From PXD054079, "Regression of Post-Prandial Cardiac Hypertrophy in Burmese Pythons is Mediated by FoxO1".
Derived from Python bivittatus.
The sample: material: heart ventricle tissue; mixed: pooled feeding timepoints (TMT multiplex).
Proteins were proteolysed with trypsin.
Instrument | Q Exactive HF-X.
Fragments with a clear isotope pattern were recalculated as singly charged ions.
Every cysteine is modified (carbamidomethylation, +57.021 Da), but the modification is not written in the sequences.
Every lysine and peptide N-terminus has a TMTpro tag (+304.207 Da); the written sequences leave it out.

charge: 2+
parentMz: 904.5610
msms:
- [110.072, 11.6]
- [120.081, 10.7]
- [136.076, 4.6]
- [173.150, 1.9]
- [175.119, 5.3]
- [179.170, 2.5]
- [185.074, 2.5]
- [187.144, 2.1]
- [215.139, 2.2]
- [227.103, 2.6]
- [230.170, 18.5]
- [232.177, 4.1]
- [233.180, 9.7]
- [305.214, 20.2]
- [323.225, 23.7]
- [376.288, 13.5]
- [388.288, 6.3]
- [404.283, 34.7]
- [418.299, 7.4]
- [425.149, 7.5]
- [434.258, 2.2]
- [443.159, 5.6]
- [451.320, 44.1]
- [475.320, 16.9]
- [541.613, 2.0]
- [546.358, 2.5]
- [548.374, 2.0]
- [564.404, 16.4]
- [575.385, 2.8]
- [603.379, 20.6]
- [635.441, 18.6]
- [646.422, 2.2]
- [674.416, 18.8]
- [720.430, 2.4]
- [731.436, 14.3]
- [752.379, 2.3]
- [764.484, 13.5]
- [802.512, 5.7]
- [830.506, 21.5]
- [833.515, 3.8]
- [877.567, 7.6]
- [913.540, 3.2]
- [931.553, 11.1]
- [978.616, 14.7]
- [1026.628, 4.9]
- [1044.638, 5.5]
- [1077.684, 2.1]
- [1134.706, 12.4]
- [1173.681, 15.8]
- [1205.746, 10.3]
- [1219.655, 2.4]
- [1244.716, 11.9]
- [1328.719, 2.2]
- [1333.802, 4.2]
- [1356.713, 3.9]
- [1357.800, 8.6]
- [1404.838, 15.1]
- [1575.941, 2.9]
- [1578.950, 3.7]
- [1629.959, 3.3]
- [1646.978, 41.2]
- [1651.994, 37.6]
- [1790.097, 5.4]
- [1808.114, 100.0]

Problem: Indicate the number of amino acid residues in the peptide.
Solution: It has 12 residues.

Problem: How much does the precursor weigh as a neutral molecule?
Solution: M = (m/z − 1.00728) × 2 = 1807.107 Da.

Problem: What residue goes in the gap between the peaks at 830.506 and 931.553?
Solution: The gap comes to 101.047. The residue that fits is threonine (T), residue mass 101.048.

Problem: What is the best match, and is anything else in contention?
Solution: VAQAGVTLEALK (confidence 99%)

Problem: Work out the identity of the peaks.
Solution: 451.320: y1, 564.404: y2, 635.441: y3, 764.484: y4, 877.567: y5, 978.616: y6, 1077.684: y7, 1134.706: y8, 1205.746: y9, 1333.802: y10, 1404.838: y11, 404.283: b1, 475.320: b2, 603.379: b3, 674.416: b4, 731.436: b5, 830.506: b6, 931.553: b7, 1044.638: b8, 1173.681: b9, 1244.716: b10, 1357.800: b11, 913.540: b7-H2O, 1026.628: b8-H2O, 376.288: a1, 575.385: a3, 646.422: a4, 802.512: a6, 1808.114: p, 187.144: int TL-CO, 215.139: int TL, 305.214: cleaved tag

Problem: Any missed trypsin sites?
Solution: The peptide contains none.

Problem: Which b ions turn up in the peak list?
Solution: b1, b2, b3, b4, b5, b6, b7, b8, b9, b10 and b11.

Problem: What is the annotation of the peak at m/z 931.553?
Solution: Peak m/z 931.553 -> b7: the first 7 residues (VAQAGVT), charge 1+.

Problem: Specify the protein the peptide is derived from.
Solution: MTOR-associated protein MEAK7 (TLDC1, A0A9F3QSJ8), residues 46 to 57.